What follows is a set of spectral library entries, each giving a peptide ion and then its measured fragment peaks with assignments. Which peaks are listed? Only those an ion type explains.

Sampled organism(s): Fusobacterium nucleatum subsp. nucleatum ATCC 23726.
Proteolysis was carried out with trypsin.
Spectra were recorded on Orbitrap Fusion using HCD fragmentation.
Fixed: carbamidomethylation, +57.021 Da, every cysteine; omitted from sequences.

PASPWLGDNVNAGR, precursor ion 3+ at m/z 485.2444
> 141.102(9) = a2
> 158.092(10) = y1-NH3
> 159.091(17) = imm(W)
> 169.097(14) = b2
> 173.055(7) = internal GD
> 175.119(15) = y1
> 186.087(6) = internal NA
> 215.114(7) = y2-NH3
> 230.077(8) = internal DN
> 232.140(13) = y2
> 238.119(6) = b3-H2O
> 284.138(41) = internal PW
> 287.097(8) = internal GDN
> 303.178(26) = y3
> 400.194(22) = y4-NH3
> 417.221(100) = y4
> 511.267(30) = a5
> 516.290(27) = y5
> 521.251(7) = b5-H2O
> 539.262(37) = b5
> 569.273(5) = internal PWLGD
> 613.305(9) = y6-NH3
> 624.353(6) = a6
> 630.333(37) = y6
> 652.344(6) = b6
> 728.336(6) = y7-NH3
> 745.359(17) = y7
> 784.368(4) = y8-H2O
> 785.354(30) = y8-NH3
> 802.381(60) = y8
> 824.398(6) = b8
> 898.436(4) = y9-NH3
> 915.463(4) = y9
Est. probability: 99%

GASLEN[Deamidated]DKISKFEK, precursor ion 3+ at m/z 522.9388
> 147.113(32) = y1
> 173.128(100) = internal SL-CO
> 183.114(10) = internal SL-H2O
> 198.088(12) = b3-H2O
> 201.124(46) = internal SL
> 215.139(13) = internal LE-CO
> 216.098(21) = b3
> 243.133(10) = internal LE
> 258.145(16) = y2-H2O
> 276.157(21) = y2
> 423.227(23) = y3
> 440.269(14) = y7²⁺
> 497.784(38) = y8²⁺
> 551.313(7) = y4
> 555.297(49) = y9²⁺
> 610.814(56) = y10-H2O²⁺
> 619.819(49) = y10²⁺
> 638.352(53) = y5
> 676.361(28) = y11²⁺
> 710.866(9) = y12-H2O²⁺
> 711.370(10) = y12-NH3²⁺
> 719.878(52) = y12²⁺
> 751.435(35) = y6
> 879.528(16) = y7
> 994.565(16) = y8
> 1092.552(9) = y9-NH3
> 1109.581(28) = y9
> 1238.621(14) = y10
Est. probability: 99%